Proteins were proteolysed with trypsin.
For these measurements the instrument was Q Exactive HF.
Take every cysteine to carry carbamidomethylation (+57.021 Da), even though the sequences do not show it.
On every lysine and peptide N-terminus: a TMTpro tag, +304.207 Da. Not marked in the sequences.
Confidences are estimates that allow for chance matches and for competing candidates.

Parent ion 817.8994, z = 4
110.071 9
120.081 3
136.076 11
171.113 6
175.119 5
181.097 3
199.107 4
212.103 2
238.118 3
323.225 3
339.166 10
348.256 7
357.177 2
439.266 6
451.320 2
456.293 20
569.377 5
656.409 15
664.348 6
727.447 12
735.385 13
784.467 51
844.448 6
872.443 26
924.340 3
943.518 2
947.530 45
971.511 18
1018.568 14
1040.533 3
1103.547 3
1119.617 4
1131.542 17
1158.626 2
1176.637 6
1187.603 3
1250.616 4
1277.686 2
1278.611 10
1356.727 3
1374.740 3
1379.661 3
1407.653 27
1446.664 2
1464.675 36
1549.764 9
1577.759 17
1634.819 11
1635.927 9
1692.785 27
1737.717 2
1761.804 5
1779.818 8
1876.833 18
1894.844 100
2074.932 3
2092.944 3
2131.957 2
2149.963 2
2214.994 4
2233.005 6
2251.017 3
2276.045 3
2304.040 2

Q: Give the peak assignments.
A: 110.071 immonium H | 120.081 immonium F | 136.076 immonium Y | 171.113 int. GL | 175.119 y1 | 181.097 int. PT-H2O | 199.107 int. PT | 357.177 int. PTGT | 439.266 y4-NH3 | 456.293 y4 | 569.377 y5 | 656.409 y6 | 664.348 b3 | 727.447 y7 | 735.385 b4 | 784.467 y8 | 844.448 a5 | 872.443 b5 | 943.518 a6 | 947.530 y9 | 971.511 b6 | 1018.568 y10 | 1103.547 a7 | 1119.617 y11 | 1131.542 b7 | 1158.626 y12-H2O | 1176.637 y12 | 1250.616 a8 | 1277.686 y13 | 1278.611 b8 | 1356.727 y14-H2O | 1374.740 y14 | 1379.661 a9 | 1407.653 b9 | 1446.664 b10-H2O | 1464.675 b10 | 1549.764 a11 | 1577.759 b11 | 1692.785 b12 | 1761.804 b13-H2O | 1779.818 b13 | 1876.833 b14-H2O | 1894.844 b14 | 2074.932 b16-H2O | 2092.944 b16 | 2131.957 b17-H2O | 2149.963 b17 | 2233.005 b18-H2O | 2251.017 b18 | 2304.040 b19-H2O

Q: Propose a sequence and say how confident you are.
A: ETEAHVCFEGLDSDPTGTAYGASIPLAR
How sure: confident

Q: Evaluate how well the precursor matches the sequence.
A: The error is +0.2 ppm, given a calculated m/z of 817.8992.